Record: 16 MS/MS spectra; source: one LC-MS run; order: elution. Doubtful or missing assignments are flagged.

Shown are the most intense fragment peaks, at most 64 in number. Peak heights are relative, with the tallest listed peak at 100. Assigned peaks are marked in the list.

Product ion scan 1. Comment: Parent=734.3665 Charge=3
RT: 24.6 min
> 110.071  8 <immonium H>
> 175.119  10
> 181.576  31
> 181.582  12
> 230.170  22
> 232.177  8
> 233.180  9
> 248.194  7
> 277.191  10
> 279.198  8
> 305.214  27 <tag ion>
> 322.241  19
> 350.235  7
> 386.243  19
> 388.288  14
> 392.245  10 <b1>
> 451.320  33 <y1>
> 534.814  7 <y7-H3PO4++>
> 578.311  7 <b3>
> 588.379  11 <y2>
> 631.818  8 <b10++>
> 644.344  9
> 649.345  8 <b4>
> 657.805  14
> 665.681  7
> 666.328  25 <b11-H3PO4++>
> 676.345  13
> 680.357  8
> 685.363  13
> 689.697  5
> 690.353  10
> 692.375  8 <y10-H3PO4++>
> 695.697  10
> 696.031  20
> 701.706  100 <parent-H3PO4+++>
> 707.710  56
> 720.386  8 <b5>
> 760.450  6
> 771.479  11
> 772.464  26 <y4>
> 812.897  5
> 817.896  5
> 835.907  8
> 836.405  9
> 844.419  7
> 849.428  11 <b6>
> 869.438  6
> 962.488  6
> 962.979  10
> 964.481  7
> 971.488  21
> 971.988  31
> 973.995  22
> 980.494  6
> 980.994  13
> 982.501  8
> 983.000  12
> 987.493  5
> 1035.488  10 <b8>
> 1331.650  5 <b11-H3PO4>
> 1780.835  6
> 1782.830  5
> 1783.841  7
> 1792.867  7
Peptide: [TMTpro]-SGEAAEGEARS[Phospho]PSHK[TMTpro] 99%
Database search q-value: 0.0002

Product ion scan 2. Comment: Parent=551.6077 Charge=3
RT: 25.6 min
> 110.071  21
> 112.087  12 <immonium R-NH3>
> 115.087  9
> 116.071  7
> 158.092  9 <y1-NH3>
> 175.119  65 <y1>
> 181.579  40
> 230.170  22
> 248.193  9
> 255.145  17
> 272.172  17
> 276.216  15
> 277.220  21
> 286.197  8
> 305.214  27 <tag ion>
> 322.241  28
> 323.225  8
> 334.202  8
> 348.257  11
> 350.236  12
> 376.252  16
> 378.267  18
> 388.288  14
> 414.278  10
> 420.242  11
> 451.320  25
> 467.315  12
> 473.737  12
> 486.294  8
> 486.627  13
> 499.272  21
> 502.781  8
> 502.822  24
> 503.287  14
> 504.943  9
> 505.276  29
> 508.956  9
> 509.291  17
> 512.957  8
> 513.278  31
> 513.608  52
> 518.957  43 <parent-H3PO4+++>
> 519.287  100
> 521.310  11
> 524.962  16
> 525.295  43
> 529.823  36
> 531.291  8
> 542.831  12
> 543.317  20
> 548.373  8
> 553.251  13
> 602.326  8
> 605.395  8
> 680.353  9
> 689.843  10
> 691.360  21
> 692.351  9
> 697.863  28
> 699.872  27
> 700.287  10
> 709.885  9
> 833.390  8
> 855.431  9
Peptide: [TMTpro]-SRSY[Phospho]DRSLER 25%; alternatively [TMTpro]-S[Phospho]RSYDRSLER 20%; alternatively [TMTpro]-SRSYDRS[Phospho]LER 5%; alternatively something unlisted 50%
The doubt is over which residue is modified.

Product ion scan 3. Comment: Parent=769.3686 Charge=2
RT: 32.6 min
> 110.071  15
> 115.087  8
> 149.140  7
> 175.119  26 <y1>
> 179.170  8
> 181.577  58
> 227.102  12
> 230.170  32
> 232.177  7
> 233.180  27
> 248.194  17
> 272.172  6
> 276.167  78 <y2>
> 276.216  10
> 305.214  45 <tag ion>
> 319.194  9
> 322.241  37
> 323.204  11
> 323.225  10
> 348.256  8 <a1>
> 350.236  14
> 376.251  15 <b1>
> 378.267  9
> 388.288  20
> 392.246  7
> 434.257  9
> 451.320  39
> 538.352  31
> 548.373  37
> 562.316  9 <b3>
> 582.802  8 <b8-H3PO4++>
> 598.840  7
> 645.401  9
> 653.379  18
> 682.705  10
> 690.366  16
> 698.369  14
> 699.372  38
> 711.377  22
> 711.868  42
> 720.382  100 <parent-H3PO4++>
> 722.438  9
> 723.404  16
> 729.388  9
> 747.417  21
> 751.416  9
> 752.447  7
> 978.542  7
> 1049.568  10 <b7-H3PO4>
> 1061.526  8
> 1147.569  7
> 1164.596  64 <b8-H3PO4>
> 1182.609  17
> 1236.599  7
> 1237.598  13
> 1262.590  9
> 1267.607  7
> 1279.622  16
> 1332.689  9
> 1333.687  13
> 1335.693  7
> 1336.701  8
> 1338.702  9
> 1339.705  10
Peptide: [TMTpro]-AGETRFT[Phospho]DTR 50%; alternatively [TMTpro]-AGET[Phospho]RFTDTR 45%
The doubt is over which residue is modified.

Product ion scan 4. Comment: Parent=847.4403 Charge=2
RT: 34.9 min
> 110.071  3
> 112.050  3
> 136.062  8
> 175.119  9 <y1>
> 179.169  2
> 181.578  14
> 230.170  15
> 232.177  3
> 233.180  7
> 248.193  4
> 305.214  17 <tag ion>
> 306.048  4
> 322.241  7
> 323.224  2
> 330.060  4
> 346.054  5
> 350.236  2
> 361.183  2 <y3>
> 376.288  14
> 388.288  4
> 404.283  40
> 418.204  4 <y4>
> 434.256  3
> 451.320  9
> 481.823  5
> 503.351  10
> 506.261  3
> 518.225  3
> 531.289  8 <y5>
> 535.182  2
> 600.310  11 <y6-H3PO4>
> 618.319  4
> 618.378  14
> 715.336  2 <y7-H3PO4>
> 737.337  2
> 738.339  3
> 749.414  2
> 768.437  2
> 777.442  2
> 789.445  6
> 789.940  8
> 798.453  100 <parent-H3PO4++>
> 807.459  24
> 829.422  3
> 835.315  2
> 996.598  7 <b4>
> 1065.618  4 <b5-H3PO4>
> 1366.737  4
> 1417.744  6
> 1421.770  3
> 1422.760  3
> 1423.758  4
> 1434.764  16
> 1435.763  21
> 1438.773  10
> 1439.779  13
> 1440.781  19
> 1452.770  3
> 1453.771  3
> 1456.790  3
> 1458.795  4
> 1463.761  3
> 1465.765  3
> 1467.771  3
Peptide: [TMTpro]-GSK[TMTpro]DS[Phospho]LGGER 98%
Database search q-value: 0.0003

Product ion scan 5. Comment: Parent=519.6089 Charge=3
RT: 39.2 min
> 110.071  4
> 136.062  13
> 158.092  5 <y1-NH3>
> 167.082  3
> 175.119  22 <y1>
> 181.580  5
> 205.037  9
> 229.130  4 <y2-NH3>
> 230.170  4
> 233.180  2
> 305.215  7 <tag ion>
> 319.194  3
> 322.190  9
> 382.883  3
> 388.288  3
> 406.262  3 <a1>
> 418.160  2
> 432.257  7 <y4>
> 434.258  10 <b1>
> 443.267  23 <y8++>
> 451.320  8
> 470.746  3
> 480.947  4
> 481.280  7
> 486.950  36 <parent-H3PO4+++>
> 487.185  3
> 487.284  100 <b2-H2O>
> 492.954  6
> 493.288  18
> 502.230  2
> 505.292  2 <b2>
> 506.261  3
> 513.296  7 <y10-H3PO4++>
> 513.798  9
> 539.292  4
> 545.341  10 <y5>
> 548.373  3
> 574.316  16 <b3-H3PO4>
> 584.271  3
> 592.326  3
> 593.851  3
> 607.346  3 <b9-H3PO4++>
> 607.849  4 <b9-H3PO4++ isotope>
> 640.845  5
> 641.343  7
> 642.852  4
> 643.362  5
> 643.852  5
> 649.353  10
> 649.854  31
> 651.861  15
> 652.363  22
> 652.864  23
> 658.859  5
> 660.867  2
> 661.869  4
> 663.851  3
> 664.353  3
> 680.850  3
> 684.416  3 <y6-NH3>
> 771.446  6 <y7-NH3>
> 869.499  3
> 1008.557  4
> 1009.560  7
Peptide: [TMTpro]-EAS[Phospho]PSRLSVAR 98%
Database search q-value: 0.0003

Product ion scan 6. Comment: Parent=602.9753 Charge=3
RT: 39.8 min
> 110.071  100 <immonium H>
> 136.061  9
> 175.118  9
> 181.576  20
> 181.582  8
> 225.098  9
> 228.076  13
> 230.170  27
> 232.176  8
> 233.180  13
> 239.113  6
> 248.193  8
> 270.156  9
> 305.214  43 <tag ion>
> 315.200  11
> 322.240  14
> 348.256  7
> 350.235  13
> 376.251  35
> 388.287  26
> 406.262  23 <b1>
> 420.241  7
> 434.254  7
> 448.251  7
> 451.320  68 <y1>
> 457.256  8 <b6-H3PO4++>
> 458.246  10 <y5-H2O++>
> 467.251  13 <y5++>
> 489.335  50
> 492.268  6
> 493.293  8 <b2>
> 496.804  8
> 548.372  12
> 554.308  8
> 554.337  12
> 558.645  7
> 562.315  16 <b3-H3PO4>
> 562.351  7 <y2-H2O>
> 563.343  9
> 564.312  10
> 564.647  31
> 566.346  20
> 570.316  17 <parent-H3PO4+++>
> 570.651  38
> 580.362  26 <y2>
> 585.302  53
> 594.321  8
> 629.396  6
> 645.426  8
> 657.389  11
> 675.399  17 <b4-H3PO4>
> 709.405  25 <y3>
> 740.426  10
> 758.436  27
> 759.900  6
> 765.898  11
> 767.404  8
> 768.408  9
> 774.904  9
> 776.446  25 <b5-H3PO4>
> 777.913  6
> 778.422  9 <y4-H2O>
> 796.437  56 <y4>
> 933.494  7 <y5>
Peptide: [TMTpro]-TSS[Phospho]LTHSEEK[TMTpro] 90%; alternatively [TMTpro]-TS[Phospho]SLTHSEEK[TMTpro] 5%
The doubt is over which residue is modified.

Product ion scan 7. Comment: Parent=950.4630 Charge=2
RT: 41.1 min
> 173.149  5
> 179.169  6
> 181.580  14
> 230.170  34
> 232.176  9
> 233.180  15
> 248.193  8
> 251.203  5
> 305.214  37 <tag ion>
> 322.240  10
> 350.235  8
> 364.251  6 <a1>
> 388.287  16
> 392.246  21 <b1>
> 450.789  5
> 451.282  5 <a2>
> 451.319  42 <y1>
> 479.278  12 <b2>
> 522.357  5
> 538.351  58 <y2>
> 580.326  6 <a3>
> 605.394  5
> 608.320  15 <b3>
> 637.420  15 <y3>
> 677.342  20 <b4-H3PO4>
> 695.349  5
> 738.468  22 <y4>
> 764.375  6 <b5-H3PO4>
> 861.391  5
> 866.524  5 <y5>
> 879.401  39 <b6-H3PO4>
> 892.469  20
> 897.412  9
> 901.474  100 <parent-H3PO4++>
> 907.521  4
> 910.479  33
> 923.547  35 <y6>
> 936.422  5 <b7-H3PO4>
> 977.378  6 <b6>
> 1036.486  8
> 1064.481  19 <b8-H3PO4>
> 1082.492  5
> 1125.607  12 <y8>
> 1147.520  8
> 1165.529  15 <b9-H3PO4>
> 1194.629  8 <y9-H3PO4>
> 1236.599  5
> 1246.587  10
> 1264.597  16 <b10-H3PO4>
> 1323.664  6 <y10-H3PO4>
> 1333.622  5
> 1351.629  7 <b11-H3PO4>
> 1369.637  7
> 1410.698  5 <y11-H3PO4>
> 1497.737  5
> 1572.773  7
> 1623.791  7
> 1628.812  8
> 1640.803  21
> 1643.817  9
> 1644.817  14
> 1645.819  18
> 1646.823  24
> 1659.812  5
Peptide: [TMTpro]-SSES[Phospho]SDGQTVSK[TMTpro] 60%; alternatively [TMTpro]-SSESS[Phospho]DGQTVSK[TMTpro] 35%
The doubt is over which residue is modified.

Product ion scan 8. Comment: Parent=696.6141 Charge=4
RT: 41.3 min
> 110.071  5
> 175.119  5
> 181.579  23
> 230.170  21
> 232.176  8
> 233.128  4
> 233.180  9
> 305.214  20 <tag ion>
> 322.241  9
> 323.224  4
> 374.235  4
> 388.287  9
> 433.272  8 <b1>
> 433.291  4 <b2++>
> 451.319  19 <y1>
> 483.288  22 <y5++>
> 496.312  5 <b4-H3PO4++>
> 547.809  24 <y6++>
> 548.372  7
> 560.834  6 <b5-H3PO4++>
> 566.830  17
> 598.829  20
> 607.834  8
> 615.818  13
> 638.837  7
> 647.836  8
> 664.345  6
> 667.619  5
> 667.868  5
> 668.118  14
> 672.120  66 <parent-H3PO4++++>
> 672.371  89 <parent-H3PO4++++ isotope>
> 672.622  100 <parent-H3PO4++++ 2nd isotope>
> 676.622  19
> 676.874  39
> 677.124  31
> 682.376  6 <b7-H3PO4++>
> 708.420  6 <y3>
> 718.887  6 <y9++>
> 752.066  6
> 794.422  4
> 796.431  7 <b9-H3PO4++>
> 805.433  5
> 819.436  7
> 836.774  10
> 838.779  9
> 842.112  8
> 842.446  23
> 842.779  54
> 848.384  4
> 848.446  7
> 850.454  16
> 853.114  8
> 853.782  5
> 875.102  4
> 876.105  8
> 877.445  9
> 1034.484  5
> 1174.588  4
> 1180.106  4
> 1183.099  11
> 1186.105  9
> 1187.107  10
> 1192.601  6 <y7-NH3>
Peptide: [TMTpro]-QK[TMTpro]GS[Phospho]EENLDETREQK[TMTpro] 99%
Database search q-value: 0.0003

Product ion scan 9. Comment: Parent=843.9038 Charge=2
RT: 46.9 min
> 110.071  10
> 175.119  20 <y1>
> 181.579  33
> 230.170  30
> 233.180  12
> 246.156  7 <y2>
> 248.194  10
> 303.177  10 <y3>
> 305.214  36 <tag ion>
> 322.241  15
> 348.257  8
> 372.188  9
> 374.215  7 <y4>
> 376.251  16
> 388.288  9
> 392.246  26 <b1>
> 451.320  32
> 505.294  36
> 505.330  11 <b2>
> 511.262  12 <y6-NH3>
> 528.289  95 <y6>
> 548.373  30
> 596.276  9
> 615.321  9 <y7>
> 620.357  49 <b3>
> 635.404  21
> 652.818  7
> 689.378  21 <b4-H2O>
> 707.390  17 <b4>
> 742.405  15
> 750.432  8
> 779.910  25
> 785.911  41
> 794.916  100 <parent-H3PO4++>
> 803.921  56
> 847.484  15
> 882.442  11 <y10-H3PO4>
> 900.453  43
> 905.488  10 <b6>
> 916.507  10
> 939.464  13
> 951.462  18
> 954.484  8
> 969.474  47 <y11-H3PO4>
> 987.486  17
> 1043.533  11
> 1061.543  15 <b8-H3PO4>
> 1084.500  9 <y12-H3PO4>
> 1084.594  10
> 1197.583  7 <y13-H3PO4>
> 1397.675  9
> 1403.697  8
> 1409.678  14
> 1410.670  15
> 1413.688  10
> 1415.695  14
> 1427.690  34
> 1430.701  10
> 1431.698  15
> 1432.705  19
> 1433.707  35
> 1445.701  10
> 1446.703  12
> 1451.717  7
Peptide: [TMTpro]-SLDSPTS[Phospho]SPGAGAR 60%; alternatively [TMTpro]-SLDS[Phospho]PTSSPGAGAR 25%; alternatively [TMTpro]-SLDSPTSS[Phospho]PGAGAR 15%
The doubt is over which residue is modified.

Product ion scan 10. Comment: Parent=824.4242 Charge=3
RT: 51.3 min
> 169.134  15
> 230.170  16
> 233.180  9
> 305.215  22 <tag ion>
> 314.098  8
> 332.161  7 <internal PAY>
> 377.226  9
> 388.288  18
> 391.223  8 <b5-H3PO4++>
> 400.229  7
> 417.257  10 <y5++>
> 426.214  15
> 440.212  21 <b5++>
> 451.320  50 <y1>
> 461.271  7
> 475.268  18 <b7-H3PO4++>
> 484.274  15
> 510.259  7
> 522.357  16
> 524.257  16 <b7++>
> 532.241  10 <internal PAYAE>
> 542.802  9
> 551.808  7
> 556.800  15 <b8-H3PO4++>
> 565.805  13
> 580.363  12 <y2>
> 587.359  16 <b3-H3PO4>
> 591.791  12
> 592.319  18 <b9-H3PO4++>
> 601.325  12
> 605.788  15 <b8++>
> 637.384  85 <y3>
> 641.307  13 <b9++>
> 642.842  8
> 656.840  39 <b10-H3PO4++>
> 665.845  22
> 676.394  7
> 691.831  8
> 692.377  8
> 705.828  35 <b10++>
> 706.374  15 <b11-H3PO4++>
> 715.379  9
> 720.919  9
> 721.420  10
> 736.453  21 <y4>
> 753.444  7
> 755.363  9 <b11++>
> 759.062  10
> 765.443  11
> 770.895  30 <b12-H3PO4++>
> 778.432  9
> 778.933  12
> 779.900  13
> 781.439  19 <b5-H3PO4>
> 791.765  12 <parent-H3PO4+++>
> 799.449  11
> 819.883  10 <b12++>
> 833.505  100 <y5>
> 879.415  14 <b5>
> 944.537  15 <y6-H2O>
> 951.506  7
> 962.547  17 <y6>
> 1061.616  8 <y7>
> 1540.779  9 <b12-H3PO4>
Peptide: [TMTpro]-RGS[Phospho]GHPAYAEVEPVGEK[TMTpro] 99%
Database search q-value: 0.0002

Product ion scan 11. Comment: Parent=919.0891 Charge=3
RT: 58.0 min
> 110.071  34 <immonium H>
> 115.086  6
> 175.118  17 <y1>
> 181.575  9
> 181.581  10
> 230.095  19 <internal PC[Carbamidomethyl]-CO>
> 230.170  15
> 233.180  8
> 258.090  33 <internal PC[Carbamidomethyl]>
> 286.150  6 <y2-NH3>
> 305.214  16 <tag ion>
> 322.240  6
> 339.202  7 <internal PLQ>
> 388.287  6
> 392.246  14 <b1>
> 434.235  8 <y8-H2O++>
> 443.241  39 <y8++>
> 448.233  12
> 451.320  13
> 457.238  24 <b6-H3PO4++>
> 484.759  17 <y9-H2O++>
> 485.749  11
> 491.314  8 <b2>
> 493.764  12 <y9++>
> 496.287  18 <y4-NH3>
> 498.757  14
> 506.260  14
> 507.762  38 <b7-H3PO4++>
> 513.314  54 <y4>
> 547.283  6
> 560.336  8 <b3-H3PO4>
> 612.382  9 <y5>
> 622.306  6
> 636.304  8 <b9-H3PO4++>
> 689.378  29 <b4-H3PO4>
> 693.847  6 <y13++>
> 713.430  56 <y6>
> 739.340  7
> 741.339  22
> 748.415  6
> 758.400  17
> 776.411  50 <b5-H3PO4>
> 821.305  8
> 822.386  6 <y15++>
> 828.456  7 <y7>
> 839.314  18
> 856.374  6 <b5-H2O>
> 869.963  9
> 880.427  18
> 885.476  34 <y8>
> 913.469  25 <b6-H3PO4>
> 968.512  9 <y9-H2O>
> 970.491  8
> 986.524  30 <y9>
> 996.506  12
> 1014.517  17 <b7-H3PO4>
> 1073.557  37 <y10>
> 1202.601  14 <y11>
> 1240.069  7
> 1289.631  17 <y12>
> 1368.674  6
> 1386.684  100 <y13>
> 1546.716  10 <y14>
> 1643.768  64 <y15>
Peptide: [TMTpro]-SVS[Phospho]ESHTPC[Carbamidomethyl]PSESTGDTVPLQR 90%; alternatively [TMTpro]-SVSES[Phospho]HTPC[Carbamidomethyl]PSESTGDTVPLQR 5%
The doubt is over which residue is modified.

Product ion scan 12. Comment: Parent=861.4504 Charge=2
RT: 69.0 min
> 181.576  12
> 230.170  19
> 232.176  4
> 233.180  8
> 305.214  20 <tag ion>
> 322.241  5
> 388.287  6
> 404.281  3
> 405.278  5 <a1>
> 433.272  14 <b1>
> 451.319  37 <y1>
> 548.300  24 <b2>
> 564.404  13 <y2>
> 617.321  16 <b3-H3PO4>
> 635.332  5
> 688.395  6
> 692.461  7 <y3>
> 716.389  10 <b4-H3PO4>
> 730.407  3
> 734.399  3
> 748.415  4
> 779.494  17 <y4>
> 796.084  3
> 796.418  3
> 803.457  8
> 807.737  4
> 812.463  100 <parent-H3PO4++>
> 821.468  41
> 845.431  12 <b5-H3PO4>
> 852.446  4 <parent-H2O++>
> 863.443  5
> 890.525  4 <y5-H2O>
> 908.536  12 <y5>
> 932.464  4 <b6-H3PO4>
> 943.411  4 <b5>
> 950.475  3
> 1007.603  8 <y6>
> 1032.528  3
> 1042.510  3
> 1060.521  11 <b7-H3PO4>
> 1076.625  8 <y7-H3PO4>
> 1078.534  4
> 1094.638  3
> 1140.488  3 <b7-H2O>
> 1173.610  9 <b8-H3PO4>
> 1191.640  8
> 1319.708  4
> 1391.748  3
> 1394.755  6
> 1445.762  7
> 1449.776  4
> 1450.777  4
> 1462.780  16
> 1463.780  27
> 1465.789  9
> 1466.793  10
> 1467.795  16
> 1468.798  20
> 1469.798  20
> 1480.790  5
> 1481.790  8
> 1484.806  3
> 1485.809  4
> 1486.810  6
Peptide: [TMTpro]-QDS[Phospho]VESQLK[TMTpro] 99%
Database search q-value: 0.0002

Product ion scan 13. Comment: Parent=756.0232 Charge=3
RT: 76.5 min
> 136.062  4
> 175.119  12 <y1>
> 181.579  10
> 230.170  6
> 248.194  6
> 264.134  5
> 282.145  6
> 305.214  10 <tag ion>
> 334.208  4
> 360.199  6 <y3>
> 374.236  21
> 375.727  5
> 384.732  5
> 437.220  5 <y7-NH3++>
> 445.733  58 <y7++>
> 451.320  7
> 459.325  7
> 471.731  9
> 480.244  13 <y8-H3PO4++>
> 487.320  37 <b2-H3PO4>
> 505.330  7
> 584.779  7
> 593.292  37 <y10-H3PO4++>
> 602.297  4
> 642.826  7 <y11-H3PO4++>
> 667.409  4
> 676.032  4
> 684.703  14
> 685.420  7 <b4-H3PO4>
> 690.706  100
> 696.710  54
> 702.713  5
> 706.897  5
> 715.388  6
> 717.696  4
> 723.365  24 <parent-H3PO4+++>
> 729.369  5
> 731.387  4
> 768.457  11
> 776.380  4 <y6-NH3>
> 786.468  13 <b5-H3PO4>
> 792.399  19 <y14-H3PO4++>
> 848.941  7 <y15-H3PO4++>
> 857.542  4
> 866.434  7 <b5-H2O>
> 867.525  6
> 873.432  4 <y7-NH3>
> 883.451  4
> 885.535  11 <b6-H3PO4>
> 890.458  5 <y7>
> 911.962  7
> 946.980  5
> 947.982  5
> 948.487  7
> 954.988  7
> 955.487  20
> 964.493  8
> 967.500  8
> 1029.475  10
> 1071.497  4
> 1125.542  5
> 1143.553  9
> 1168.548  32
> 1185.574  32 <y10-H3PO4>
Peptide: [TMTpro]-S[Phospho]LPTTVPES[Phospho]PNYRNAR 98%

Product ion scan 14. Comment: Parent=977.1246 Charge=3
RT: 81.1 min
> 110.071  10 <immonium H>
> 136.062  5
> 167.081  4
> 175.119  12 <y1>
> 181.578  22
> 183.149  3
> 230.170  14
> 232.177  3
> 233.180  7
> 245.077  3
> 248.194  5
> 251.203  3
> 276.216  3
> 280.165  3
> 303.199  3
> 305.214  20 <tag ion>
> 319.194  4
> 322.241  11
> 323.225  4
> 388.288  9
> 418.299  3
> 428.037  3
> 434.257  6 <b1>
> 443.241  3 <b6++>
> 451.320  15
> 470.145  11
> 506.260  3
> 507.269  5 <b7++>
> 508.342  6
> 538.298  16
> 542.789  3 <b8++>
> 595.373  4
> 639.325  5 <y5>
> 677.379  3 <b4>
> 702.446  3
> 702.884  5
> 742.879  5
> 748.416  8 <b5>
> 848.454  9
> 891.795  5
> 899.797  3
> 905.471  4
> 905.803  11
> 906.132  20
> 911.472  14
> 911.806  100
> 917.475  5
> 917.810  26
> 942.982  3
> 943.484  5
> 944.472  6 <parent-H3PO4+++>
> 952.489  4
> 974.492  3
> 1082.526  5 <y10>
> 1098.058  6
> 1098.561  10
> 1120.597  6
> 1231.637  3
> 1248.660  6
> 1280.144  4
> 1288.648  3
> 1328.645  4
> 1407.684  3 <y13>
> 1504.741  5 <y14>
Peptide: [TMTpro]-ETAAAHQASSS[Phospho]PPIDAATAEPYGFR 60%; alternatively [TMTpro]-ETAAAHQASS[Phospho]SPPIDAATAEPYGFR 15%; alternatively [TMTpro]-ETAAAHQAS[Phospho]SSPPIDAATAEPYGFR 10%
The doubt is over which residue is modified.

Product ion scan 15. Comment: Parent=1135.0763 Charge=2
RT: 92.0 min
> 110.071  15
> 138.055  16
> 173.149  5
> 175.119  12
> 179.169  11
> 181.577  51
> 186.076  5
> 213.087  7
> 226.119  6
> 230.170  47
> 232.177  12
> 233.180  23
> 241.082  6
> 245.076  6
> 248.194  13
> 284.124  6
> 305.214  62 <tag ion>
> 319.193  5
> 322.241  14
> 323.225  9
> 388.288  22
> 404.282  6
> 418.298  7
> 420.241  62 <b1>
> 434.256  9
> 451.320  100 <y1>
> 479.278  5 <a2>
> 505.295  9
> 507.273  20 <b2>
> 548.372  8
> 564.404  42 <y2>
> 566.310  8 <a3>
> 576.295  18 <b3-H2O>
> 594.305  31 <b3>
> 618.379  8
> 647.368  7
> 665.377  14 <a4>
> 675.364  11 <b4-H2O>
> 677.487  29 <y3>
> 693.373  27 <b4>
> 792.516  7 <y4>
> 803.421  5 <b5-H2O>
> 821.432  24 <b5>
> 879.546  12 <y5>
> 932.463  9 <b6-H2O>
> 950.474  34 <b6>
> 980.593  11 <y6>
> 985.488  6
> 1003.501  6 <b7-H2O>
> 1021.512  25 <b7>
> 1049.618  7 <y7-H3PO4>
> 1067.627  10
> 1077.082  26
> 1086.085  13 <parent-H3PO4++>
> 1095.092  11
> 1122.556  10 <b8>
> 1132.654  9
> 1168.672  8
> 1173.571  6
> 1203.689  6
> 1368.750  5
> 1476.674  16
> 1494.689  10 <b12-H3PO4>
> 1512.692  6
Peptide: [TMTpro]-DSSVQEATS[Phospho]TSDILK[TMTpro] 80%; alternatively [TMTpro]-DSSVQEAT[Phospho]STSDILK[TMTpro] 20%
The doubt is over which residue is modified.

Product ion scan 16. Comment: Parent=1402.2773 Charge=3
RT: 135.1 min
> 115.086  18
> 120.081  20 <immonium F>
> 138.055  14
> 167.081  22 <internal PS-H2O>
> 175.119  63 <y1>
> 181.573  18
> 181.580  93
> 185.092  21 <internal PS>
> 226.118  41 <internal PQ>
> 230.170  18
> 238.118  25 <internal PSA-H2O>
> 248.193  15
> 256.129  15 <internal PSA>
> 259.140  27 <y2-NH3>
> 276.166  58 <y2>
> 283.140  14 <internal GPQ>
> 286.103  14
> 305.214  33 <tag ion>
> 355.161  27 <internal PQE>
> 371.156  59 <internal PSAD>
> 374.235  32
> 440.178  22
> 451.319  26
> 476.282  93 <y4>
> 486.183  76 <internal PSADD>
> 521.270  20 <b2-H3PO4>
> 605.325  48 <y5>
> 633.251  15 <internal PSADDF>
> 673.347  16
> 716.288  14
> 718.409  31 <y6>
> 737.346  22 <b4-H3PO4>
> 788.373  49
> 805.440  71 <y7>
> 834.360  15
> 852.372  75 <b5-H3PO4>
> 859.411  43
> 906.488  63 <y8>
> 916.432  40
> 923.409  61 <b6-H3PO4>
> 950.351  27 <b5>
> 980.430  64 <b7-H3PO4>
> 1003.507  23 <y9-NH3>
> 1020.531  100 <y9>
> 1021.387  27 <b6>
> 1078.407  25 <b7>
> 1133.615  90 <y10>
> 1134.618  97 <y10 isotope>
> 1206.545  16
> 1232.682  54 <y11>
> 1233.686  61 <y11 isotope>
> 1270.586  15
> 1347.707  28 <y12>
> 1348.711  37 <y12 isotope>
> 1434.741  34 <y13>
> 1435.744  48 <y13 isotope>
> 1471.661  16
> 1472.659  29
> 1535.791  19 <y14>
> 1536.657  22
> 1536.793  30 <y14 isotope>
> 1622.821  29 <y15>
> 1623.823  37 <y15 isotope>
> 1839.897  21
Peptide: [TMTpro]-S[Phospho]M[Oxidation]SEDAGPQESNPSADDFTSESTSDVLNTSLETVTR 50%; alternatively [TMTpro]-SM[Oxidation]S[Phospho]EDAGPQESNPSADDFTSESTSDVLNTSLETVTR 45%
The doubt is over which residue is modified.

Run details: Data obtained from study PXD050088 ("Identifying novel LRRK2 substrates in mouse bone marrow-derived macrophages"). Derived from Mus musculus. Cells lysed in urea buffer, reduced, alkylated, digested with LysC and trypsin, TMTpro 16-plex labelled and pooled. Phosphopeptides enriched by sequential metal oxide affinity chromatography (SMOAC), basic reversed-phase fractionated, analysed on an Orbitrap Eclipse with HCD MS2 or SPS MS3. Recorded for this sample: material: bone marrow-derived macrophages. The protease used was trypsin. The fragmentation method was HCD, and the measurements were made on Orbitrap Eclipse.